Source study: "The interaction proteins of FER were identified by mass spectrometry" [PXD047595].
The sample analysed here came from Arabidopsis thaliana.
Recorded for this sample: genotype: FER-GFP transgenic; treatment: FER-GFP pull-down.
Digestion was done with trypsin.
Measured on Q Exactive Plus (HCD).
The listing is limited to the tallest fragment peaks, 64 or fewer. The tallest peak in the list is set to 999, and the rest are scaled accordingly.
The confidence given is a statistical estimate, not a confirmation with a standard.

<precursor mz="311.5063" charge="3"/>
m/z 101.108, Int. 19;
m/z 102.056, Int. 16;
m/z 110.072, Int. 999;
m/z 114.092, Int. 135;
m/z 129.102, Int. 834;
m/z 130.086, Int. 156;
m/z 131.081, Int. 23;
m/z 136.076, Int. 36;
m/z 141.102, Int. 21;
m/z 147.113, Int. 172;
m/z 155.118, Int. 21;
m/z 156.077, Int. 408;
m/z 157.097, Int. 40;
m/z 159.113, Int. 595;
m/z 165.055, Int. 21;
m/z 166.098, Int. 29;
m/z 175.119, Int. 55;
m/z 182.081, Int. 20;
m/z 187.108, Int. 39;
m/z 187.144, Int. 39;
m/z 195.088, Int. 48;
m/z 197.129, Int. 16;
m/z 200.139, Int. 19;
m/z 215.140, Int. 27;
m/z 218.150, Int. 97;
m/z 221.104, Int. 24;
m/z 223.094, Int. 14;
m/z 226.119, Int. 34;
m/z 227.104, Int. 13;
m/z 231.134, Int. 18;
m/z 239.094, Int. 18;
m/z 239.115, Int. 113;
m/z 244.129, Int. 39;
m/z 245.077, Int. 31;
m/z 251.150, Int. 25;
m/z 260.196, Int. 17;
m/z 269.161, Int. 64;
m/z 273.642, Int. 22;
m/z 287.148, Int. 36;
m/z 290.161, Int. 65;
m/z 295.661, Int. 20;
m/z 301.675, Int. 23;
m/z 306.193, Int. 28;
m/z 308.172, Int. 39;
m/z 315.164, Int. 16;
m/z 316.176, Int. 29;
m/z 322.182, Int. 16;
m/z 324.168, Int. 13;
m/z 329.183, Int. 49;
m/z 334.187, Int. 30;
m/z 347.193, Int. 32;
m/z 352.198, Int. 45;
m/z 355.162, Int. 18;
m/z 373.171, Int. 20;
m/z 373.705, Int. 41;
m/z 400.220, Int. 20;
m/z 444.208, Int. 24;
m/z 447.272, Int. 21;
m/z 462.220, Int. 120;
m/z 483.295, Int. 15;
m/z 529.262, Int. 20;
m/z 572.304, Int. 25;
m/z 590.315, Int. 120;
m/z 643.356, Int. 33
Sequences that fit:
#1 SVGVKDEAK, almost certain, 99%
Modified residues: none
Chemical formula: C39H69N11O15
Calculated monoisotopic mass: 931.4975 Da
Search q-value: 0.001
Neutral mass: 931.497 Da
Order not shown by the fragments: S1-V2
Peak labels: imm(K) (101.108) | imm(E) (102.056) | y1-H2O (129.102) | y1-NH3 (130.086) | y1 (147.113) | a2 (159.113) | b2 (187.108) | y2-H2O (200.139) | y2 (218.150) | b3-H2O (226.119) | b3 (244.129) | y5-NH3++ (287.148) | y5++ (295.661) | y3-H2O (329.183) | y3 (347.193) | internal KDE-H2O (355.162) | internal KDE (373.171) | y7++ (373.705) | internal GVKD (400.220) | y4-H2O (444.208) | y4 (462.220) | y5-H2O (572.304) | y5 (590.315)